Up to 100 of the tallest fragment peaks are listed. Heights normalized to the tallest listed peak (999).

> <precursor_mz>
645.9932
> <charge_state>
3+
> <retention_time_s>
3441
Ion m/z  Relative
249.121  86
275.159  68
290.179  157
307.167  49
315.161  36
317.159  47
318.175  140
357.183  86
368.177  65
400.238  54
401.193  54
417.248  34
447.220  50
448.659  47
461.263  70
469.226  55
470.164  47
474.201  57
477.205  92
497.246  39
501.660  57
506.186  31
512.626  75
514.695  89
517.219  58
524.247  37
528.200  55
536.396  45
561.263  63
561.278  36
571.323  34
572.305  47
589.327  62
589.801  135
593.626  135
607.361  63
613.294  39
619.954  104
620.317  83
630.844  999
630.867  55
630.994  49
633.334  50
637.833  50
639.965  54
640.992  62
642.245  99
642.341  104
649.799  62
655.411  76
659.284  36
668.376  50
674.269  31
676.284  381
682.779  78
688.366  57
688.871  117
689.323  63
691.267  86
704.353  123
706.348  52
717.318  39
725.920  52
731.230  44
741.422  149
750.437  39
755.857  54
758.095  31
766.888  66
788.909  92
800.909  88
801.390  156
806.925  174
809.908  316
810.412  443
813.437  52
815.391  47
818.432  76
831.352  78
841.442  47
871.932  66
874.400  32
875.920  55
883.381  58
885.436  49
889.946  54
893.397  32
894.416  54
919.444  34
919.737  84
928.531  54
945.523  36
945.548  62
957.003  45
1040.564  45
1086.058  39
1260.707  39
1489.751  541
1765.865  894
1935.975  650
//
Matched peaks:
461.26 y5
589.33 y6
704.35 y7
945.55 y9
1260.71 y12
630.84 y12++
688.37 y13++
1489.75 y14
809.91 y15++
1765.87 y16
318.18 b2
447.22 b3
561.26 b4
676.28 b5
571.32 y6-H2O
572.31 y6-NH3
800.91 y15-H2O++
801.39 y15-NH3++
290.18 a2
1935.98 prec
506.19 int(FEND)
810.41 y15++ iso1
Peptide candidates: {"(cam)-IFENDPFAKLDQTGVGK": "fair, 80%", "another sequence or form": "speculative, 20%"}
Precursor neutral mass: 1934.958 Da

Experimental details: Digestion protease: trypsin.